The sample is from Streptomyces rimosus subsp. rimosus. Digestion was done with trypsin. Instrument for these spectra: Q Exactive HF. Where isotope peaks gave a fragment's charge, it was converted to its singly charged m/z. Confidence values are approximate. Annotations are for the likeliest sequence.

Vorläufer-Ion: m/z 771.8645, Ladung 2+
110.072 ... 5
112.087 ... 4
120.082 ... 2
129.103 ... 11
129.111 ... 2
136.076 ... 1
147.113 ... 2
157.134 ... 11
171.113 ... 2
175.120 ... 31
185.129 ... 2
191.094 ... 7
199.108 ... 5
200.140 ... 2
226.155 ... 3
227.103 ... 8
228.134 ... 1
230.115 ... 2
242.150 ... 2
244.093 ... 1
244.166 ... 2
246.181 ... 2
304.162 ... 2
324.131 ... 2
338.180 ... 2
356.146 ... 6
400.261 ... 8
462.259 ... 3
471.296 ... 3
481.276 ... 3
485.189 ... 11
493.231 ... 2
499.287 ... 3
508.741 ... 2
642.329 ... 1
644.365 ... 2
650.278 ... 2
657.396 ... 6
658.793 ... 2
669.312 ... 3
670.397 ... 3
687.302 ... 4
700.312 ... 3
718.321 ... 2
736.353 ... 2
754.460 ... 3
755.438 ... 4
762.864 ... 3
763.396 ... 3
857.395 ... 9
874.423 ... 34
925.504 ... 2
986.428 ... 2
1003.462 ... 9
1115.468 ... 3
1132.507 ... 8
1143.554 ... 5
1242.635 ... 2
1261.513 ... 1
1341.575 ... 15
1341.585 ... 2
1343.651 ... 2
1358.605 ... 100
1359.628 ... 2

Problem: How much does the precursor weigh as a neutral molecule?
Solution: With 1.00728 as the proton mass, (m/z − 1.00728) × 2 = 1541.714 Da.

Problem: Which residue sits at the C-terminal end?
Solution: R, that is, arginine.

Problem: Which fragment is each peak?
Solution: 112.087 (immonium R-NH3); 157.134 (a2); 175.120 (y1); 185.129 (b2); 199.108 (internal-PE-CO); 227.103 (internal-PE); 356.146 (internal-PEE); 462.259 (y3); 485.189 (internal-PEEE); 493.231 (y8-H2O²⁺); 669.312 (b6); 700.312 (internal-PGEEMR); 736.353 (y12²⁺); 762.864 (prec-H2O²⁺); 857.395 (y7-NH3); 874.423 (y7); 986.428 (y8-NH3); 1003.462 (y8); 1115.468 (y9-NH3); 1132.507 (y9); 1341.575 (y11-NH3); 1358.605 (y11)

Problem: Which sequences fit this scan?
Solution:
1) ALPEEEPGEEMRR: 0.99